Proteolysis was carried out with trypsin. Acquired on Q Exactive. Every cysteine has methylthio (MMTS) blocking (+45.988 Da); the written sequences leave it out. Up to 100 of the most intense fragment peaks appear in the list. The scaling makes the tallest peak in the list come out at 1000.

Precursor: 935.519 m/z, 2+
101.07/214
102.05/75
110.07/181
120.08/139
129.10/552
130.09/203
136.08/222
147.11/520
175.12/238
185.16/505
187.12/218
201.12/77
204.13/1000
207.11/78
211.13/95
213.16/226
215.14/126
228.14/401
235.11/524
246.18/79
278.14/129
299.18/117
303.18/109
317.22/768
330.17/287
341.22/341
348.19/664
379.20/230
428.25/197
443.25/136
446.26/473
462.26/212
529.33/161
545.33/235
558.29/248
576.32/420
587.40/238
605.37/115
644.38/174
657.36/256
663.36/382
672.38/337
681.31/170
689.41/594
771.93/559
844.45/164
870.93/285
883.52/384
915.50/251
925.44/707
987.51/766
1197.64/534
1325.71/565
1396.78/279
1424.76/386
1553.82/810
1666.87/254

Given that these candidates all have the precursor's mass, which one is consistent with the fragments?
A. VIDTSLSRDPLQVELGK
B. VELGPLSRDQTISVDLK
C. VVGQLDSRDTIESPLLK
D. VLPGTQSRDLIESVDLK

A: VIDTSLSRDPLQVELGK.

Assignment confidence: secure
Matched peaks:
y2: 204.13
b14: 1553.82
y3: 317.22
b9: 987.51
b12: 1325.71
y14²⁺: 771.93
y1-H2O: 129.10
b11: 1197.64
y1: 147.11
y4: 446.26
internal QV: 228.14
b13: 1424.76
y8: 883.52
b12²⁺: 663.36
internal LQV: 341.22
internal IDT: 330.17
a13: 1396.78
y5: 545.33
b2: 213.16
Q immonium: 101.07
y1-NH3: 130.09
y4-H2O: 428.25